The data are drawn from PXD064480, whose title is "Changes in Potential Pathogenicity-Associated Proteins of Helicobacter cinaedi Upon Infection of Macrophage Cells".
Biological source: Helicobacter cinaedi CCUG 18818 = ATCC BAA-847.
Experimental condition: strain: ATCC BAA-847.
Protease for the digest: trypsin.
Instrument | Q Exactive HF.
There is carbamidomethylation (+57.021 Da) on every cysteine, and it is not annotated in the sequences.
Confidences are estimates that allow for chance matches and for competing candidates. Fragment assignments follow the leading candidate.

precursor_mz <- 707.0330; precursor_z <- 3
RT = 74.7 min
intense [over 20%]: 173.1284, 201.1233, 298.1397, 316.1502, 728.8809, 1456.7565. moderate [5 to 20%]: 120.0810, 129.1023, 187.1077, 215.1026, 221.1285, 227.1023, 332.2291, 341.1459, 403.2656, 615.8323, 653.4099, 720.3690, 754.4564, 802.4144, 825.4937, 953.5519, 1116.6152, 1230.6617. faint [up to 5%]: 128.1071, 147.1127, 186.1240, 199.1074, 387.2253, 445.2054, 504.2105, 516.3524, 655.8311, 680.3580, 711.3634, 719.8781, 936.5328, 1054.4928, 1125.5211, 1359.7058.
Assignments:
  173.1284 a2
  316.1502 b3
  728.8809 y13^2
  201.1233 b2
  1456.7565 y13
  298.1397 b3-18
  187.1077 int DV-28
  802.4144 y14^2
  825.4937 y8
  129.1023 y1-18
  341.1459 int PEN
  215.1026 int DV
  953.5519 y9
  227.1023 int PE
  403.2656 y4
  720.3690 y13-17^2
  754.4564 y7
  1116.6152 y10
  615.8323 y11^2
  120.0810 imm(F)
  1230.6617 y11
  653.4099 y6
  332.2291 y3
  516.3524 y5
  719.8781 y13-18^2
  936.5328 y9-17
  199.1074 int PE-28
  680.3580 y12^2
  1359.7058 y12
  504.2105 int PENY
  147.1127 y1
  186.1240 int GK
Proposed peptides: {"SIDVTFPENYQATHLAGKK": "99%"}
Modifications: none; Molecular formula: C95H147N25O30; Calculated monoisotopic mass: 2118.0746 Da; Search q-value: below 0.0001; Taxon: Helicobacter cinaedi; Observed mass: 2118.077 Da